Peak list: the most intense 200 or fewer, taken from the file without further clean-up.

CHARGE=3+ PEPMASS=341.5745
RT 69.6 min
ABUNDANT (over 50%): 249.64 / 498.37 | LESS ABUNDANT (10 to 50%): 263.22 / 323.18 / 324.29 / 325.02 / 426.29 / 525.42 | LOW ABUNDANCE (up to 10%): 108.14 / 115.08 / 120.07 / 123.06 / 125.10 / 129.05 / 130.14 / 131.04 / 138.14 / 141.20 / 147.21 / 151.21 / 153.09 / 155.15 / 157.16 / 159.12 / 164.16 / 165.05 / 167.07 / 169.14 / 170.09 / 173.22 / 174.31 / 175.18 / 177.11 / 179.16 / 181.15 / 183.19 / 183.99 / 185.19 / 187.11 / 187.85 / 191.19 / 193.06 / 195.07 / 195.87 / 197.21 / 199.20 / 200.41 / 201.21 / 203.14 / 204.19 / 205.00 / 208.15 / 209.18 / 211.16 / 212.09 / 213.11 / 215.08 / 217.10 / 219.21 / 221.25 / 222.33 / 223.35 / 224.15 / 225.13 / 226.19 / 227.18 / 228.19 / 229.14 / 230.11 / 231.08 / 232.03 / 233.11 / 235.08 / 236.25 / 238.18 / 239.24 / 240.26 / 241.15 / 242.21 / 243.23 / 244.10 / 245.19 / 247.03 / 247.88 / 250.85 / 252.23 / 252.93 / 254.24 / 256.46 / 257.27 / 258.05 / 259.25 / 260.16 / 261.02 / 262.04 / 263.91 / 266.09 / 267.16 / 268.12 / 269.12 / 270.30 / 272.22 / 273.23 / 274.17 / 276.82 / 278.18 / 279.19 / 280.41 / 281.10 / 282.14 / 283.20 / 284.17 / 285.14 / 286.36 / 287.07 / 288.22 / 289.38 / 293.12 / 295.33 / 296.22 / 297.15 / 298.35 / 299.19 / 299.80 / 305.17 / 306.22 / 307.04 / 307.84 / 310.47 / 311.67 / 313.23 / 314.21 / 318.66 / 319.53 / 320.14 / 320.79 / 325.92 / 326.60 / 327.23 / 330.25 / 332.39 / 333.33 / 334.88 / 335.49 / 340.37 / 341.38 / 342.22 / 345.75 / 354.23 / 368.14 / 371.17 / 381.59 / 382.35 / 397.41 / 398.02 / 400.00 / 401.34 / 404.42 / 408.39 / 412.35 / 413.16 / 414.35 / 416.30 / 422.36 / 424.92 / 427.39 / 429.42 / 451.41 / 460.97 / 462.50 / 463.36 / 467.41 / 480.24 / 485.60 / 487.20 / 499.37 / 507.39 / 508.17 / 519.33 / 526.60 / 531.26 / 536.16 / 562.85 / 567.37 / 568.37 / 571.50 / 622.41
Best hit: KLAIVPILR (high)
Theoretical neutral mass: 1021.7012 Da
Error: +0.5 ppm
Explained intensity: 62%
Bond coverage: 4 of 8
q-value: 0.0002
Protein match: Uracil phosphoribosyltransferase (upp, A6QIV6)
Organism: Staphylococcus aureus
Residues whose order the peaks leave open: K1-A3, I7-R9
Matched peaks: 249.64: y4++, 263.22: b5++, 295.33: b3-H2O+, 296.22: b3-NH3+, 299.19: y5++, 311.67: b6++, 313.23: b3+, 401.34: y3+, 426.29: b4+, 427.39: b4+ isotope, 498.37: y4+, 499.37: y4+ isotope, 525.42: b5+, 526.60: b5+ isotope

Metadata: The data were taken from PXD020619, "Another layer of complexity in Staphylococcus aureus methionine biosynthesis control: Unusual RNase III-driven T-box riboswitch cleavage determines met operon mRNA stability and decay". This sample is of Staphylococcus aureus subsp. aureus str. Newman origin. The sample: strain: Newman; material: cells; medium: chemically defined medium without methionine; treatment: methionine addition after methionine deprivation; dose: 10 mM methionine; time: 60 min after methionine addition; method: Orbitrap Elite, label-free. The proteins underwent trypsin digestion. Precursor fragmentation: CID. MS2 resolution: low (0.5 m/z tolerance).